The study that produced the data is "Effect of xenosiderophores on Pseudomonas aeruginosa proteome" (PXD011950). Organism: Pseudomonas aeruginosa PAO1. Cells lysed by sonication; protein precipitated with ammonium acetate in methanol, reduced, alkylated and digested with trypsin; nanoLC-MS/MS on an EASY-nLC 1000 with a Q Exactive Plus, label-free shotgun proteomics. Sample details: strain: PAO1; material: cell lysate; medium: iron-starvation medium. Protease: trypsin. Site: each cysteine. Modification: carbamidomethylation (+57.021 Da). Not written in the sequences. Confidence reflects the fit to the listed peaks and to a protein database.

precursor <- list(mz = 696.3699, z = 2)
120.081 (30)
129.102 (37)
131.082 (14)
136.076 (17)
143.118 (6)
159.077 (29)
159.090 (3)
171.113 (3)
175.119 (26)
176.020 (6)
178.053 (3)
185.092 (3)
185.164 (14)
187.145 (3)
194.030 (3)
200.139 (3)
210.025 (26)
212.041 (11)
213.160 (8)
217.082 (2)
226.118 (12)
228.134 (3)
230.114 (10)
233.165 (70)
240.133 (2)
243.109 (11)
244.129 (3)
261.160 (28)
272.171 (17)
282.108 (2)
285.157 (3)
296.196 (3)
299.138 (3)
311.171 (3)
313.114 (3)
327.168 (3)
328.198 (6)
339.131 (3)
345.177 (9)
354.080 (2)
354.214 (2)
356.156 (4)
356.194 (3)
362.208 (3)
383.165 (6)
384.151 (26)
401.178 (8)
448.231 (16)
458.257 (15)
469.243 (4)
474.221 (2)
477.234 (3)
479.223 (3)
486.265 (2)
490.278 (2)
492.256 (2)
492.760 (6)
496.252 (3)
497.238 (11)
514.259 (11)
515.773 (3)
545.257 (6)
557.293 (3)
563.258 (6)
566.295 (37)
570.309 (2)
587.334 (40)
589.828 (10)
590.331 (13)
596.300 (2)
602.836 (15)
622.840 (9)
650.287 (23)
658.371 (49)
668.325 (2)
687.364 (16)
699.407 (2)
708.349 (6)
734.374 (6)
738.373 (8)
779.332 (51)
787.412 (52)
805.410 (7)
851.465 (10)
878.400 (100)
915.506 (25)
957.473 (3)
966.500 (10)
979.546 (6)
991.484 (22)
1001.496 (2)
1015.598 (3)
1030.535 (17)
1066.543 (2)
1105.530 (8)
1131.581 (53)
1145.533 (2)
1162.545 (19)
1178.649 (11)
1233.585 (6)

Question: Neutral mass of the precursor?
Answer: Multiplying (m/z − 1.00728) by 2 gives a neutral mass of 1390.725 Da.

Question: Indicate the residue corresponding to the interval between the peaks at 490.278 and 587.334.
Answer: The residue matching the gap of 97.056 is proline (P), residue mass 97.053.

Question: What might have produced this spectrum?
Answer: FITDKEAPLMAR
Chance of being right: 0.99

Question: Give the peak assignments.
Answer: 120.081 imm F | 175.119 y1 | 233.165 a2 | 261.160 b2 | 327.168 internal TDK-H2O | 345.177 internal TDK | 362.208 b3 | 458.257 y8 2+ | 474.221 internal TDKE | 477.234 b4 | 490.278 y4 | 515.773 y9 2+ | 557.293 y10-H2O 2+ | 566.295 y10 2+ | 570.309 y5-NH3 | 587.334 y5 | 622.840 y11 2+ | 658.371 y6 | 687.364 p-H2O 2+ | 734.374 b6 | 787.412 y7 | 805.410 b7 | 915.506 y8 | 1030.535 y9 | 1131.581 y10
Likely also present: SAAGNIVESDSWR (2+), giving 159.077 b2 | 230.114 b3 | 401.178 b5 | 448.231 y3 | 514.259 b6 | 563.258 y4 | 650.287 y5 | 779.332 y6 | 878.400 y7 | 991.484 y8 | 1105.530 y9 | 1162.545 y10 | 1233.585 y11